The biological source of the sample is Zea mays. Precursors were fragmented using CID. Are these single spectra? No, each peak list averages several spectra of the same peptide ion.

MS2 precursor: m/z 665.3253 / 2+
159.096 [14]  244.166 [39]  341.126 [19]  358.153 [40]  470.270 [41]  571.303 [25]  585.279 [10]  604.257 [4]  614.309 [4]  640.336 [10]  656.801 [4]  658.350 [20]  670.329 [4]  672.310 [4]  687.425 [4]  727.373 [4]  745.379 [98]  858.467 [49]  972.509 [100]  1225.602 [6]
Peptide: NGWNLSSTPEPK
Probability: 0.99
Other possibilities: none
Modified residues: none | Calculated monoisotopic mass: 1328.6361 Da | Intensity explained: 93% | Residues the ladder does not order: N1-W3, P9-E10, P11-K12
Assigned peaks:
159.096 [14] [?]  244.166 [39] [y2]  341.126 [19] [b3-NH3]  358.153 [40] [b3]  470.270 [41] [y4]  571.303 [25] [y5]  585.279 [10] [b5]  604.257 [4] [?]  614.309 [4] [?]  640.336 [10] [y6-H2O]  656.801 [4] [precursor-NH3++]  658.350 [20] [y6]  670.329 [4] [?]  672.310 [4] [b6]  687.425 [4] [?]  727.373 [4] [y7-H2O]  745.379 [98] [y7]  858.467 [49] [y8]  972.509 [100] [y9]  1225.602 [6] [?]